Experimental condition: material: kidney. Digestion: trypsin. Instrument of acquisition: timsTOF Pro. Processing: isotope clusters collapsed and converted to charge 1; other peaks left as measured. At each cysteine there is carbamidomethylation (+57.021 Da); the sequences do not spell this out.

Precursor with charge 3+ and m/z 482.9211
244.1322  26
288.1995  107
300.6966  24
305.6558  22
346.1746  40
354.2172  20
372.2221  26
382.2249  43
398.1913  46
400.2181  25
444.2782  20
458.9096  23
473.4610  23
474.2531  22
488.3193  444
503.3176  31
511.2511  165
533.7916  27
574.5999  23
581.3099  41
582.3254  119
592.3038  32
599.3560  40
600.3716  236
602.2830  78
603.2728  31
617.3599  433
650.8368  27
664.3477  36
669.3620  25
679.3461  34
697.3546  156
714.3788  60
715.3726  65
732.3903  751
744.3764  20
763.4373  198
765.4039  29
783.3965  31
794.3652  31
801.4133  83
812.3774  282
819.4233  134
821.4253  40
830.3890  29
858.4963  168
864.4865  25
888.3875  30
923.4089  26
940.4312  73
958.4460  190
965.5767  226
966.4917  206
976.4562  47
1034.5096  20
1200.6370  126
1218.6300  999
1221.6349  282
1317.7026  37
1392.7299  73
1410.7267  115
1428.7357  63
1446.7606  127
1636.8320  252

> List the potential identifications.
EVGKDVSDEK[Lactyl]LR (prob. 90%)

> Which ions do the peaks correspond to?
288.1995 [y2]; 400.2181 [VGKD internal]; 488.3193 [y3]; 511.2511 [b5-H2O]; 581.3099 [y9++]; 599.3560 [y4-H2O]; 617.3599 [y4]; 650.8368 [y11-NH3++]; 697.3546 [b7-H2O]; 714.3788 [y5-H2O]; 732.3903 [y5]; 801.4133 [y6-H2O]; 812.3774 [b8-H2O]; 819.4233 [y6]; 830.3890 [b8]; 1200.6370 [y10-H2O]; 1218.6300 [y10]; 1317.7026 [y11]

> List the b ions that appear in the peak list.
b8.

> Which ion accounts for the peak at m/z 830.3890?
m/z 830.3890 corresponds to b8, i.e. the first 8 residues (EVGKDVSD), charge 1+.

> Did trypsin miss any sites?
n = 1; after K4.